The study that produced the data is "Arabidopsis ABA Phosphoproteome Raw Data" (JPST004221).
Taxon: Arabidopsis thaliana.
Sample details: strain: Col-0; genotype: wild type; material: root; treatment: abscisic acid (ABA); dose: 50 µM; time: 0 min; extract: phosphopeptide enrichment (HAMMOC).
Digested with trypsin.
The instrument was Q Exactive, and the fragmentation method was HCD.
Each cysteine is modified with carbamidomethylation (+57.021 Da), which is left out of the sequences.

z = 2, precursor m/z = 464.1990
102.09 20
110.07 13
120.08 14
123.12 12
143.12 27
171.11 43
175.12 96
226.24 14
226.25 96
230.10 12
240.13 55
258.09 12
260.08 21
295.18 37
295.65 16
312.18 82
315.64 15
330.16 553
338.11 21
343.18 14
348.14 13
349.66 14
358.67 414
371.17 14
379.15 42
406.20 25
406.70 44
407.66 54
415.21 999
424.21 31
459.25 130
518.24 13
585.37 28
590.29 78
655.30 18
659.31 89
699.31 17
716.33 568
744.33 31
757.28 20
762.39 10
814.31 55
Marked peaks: 175.12 -> y1 +R; 312.18 -> y2 +H; 459.25 -> y3 +F; 590.29 -> y4 +M; 295.65 -> y4^2; 757.28 -> y5 +S[Phospho]; 379.15 -> y5^2; 814.31 -> y6 +G; 407.66 -> y6^2; 171.11 -> b2 +IG; 338.11 -> b3 +S[Phospho]; 659.31 -> y5-98; 330.16 -> y5-98^2; 716.33 -> y6-98; 358.67 -> y6-98^2; 240.13 -> b3-98; 371.17 -> b4-98; 518.24 -> b5-98; 655.30 -> b6-98; 143.12 -> a2; 415.21 -> prec-98^2; 110.07 -> immonium H; 120.08 -> immonium F
Top hit: IGS[Phospho]MFHR
Estimated confidence: firm
Modifications: phosphorylation on S3
Theoretical neutral mass: 926.3834 Da
Error: +0.1 ppm
Share of listed intensity explained: 88%
Measured neutral mass: 926.383 Da
Order not fixed by the main ion series: none